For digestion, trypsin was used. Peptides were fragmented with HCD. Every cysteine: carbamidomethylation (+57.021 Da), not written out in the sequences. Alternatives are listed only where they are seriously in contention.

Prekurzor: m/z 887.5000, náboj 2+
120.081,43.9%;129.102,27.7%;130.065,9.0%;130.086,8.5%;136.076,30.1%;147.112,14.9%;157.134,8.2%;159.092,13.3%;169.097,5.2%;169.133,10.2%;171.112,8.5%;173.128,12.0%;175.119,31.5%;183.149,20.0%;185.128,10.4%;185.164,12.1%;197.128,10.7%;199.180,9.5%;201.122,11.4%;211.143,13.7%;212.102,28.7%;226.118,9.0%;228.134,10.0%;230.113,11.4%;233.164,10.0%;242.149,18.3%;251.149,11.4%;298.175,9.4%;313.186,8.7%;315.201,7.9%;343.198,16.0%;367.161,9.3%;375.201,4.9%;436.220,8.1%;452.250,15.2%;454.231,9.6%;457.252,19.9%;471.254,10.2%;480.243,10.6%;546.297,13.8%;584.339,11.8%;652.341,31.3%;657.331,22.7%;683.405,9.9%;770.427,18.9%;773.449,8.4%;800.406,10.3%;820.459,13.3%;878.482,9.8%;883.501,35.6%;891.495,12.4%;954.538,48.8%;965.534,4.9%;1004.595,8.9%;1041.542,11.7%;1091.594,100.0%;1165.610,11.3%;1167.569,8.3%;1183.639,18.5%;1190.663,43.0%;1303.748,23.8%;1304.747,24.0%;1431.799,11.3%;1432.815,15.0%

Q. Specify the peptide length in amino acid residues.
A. The peptide has 17 residues.

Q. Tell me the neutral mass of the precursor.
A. Neutral mass: 1772.985 Da; formula: (m/z − 1.00728) × 2.

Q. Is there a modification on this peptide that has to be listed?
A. None to report.

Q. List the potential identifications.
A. GTALQLVHALLAENPAR (prob. 99%)

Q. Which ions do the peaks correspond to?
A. 1091.594 is y(10) | 954.538 is y(9) | 1190.663 is y(11) | 883.501 is y(8) | 175.119 is y(1) | 212.102 is b(3)-H2O | 1304.747 is y(12) iso1 | 1303.748 is y(12) | 657.331 is y(6) | 457.252 is y(4) | 770.427 is y(7) | 242.149 is int(LQ) | 343.198 is b(4) | 546.297 is y(10)++ | 820.459 is b(8) | 891.495 is b(9) | 584.339 is b(6) | 230.113 is b(3) | 1431.799 is b(14) | 185.128 is int(AL) | 471.254 is b(5) | 683.405 is b(7) | 878.482 is precursor-H2O++ | 454.231 is b(5)-NH3 | 1004.595 is b(10) | 313.186 is int(ALQ) | 157.134 is int(AL-CO) | 315.201 is a(4) | 169.097 is int(PA)

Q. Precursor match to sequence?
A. The m/z should be 887.5021 in theory, so the error is -2.4 ppm.

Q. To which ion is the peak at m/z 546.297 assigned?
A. That peak, m/z 546.297, is y(10)++: the last 10 residues (HALLAENPAR), charge 2+.